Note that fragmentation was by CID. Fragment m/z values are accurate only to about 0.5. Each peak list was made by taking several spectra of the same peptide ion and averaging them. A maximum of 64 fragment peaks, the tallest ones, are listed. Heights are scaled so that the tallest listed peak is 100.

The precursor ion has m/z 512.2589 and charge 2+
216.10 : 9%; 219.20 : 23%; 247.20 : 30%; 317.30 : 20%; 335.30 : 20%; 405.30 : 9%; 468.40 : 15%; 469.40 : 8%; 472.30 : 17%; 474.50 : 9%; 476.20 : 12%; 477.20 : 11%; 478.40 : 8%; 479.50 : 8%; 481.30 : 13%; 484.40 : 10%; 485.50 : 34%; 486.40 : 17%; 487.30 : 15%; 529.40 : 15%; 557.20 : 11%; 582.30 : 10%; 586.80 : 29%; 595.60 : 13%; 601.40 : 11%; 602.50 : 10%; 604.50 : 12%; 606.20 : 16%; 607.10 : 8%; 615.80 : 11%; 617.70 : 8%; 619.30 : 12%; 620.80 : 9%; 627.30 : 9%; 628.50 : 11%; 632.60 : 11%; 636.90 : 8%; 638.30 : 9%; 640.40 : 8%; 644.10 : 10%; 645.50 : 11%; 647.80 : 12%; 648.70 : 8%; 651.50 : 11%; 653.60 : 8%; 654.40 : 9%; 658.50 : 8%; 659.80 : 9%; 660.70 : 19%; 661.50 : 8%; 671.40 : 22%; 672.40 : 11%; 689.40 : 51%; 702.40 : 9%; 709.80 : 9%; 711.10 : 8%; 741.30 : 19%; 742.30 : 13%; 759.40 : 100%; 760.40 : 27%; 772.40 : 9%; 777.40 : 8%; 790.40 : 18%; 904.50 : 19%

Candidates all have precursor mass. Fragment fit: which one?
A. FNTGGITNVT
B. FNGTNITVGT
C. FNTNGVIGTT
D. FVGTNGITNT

Which one? D, FVGTNGITNT.

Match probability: 0.99
What each peak is: 216.10 (y2-H2O) | 219.20 (a2) | 247.20 (b2) | 335.30 (y3) | 405.30 (b4) | 619.30 (y6) | 671.40 (b7-H2O) | 689.40 (b7) | 702.40 (y7-H2O) | 759.40 (y8-H2O) | 772.40 (b8-H2O) | 777.40 (y8) | 790.40 (b8) | 904.50 (b9)